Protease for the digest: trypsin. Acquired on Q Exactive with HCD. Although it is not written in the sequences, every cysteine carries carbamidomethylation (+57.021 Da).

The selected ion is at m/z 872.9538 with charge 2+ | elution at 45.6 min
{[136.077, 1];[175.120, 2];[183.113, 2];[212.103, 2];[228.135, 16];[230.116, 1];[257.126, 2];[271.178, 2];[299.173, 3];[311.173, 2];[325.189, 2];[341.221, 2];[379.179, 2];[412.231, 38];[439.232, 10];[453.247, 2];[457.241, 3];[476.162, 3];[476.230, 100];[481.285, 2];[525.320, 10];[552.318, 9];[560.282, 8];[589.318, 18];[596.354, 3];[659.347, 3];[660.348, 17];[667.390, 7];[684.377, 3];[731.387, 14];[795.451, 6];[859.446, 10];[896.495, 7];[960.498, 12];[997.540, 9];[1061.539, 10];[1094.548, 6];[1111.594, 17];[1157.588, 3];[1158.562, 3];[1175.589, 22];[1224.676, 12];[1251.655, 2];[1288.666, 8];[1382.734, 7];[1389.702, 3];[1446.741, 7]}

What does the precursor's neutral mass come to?
With 1.00728 as the proton mass, (m/z − 1.00728) × 2 = 1743.893 Da.

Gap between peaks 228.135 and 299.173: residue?
The step is 71.038; alanine (A) has residue mass 71.037 and matches it.

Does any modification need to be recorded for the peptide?
Yes, it has oxidation on M17.

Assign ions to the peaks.
y1 (175.120); int TQ-H2O (212.103); b3 (228.135); int TQ (230.116); a4 (271.178); b4 (299.173); y3 (379.179); y4-CH4SO (412.231); b6-H2O (439.232); b6 (457.241); y4 (476.230); y5-CH4SO (525.320); b7-H2O (552.318); y5 (589.318); y6-CH4SO (596.354); y6 (660.348); y7-CH4SO (667.390); b8 (684.377); y7 (731.387); y8-CH4SO (795.451); y8 (859.446); y9-CH4SO (896.495); y9 (960.498); y10-CH4SO (997.540); y10 (1061.539); y11-CH4SO (1111.594); y11-H2O (1157.588); y11-NH3 (1158.562); y11 (1175.589); y12-CH4SO (1224.676); b14-H2O (1251.655); y12 (1288.666); y13 (1389.702); y14 (1446.741)

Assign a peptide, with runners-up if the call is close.
GAVAGTLNTTQAALPGM(+15.99)R (confidence 0.99)